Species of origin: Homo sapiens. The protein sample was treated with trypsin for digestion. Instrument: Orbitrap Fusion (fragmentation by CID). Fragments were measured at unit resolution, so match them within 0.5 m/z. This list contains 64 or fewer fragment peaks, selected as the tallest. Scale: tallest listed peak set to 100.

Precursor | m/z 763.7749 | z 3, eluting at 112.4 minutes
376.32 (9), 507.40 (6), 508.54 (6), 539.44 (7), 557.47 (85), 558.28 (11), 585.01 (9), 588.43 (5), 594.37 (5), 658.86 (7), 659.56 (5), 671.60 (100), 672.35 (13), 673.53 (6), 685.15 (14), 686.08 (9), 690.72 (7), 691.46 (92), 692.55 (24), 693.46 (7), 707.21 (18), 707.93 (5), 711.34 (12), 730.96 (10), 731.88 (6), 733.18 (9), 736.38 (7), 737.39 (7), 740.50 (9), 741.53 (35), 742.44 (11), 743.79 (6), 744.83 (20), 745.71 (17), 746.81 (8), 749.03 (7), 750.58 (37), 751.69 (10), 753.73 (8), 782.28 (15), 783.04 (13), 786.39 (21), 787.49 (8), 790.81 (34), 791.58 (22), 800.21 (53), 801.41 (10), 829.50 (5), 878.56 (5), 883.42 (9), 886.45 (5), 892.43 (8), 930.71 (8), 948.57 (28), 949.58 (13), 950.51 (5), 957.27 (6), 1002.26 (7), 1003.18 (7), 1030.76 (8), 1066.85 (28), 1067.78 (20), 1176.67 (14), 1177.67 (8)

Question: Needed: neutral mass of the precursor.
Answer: 2288.303 Da, where the mass equals 3 times (m/z − 1.00728).

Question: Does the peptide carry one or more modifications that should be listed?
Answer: Yes, as follows: a TMT 6/10/11-plex tag on the N-terminus, a TMT 6/10/11-plex tag on K5 and a TMT 6/10/11-plex tag on K16.

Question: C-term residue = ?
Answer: Lysine, written K.

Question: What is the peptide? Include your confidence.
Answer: [TMT6plex]-GPSLK[TMT6plex]GDLDASVPSMK[TMT6plex] (high)

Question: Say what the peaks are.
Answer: y1 = 376.32, y2 = 507.40, b7++ = 557.47, y3 = 594.37, b9++ = 671.60, y4 = 691.46, y4 M+1 = 692.55, b10++ = 707.21, b11-H2O++ = 741.53, b11++ = 750.58, y5 or b12-H2O++ = 790.81, b12++ = 800.21, y7 = 948.57, y7 M+1 = 949.58, y15++ = 1002.26, y9 = 1176.67, y9 M+1 = 1177.67